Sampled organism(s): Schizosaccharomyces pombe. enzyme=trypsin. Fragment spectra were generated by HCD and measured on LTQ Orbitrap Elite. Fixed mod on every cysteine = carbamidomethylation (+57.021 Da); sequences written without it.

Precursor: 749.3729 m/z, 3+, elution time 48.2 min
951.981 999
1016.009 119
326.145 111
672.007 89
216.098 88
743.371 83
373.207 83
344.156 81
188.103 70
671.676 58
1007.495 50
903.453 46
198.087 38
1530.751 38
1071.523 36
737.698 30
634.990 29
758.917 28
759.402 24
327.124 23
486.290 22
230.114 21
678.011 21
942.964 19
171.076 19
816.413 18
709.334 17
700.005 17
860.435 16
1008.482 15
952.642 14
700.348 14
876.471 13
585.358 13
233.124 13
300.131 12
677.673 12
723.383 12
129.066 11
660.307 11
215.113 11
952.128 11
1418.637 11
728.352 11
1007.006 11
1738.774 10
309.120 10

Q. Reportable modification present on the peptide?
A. Negative.

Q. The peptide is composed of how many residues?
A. A total of 20 residues.

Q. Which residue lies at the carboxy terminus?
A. The residue is lysine (K).

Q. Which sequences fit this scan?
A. NTQPSSDAANRDLYQVLPEK (prob. 99%)

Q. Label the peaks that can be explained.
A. 373.207 [y3] | 486.290 [y4] | 585.358 [y5] | 876.471 [y7] | 723.383 [y12 2+] | 758.917 [y13 2+] | 816.413 [y14 2+] | 903.453 [y16 2+] | 951.981 [y17 2+] | 634.990 [y17 3+] | 1016.009 [y18 2+] | 677.673 [y18 3+] | 216.098 [b2] | 344.156 [b3] | 942.964 [y17-H2O 2+] | 1007.006 [y18-H2O 2+] | 1007.495 [y18-NH3 2+] | 198.087 [b2-H2O] | 326.145 [b3-H2O] | 327.124 [b3-NH3] | 188.103 [a2] | 743.371 [precursor-H2O 3+] | 230.114 [int. TQ] | 678.011 [y18 3+ isotope]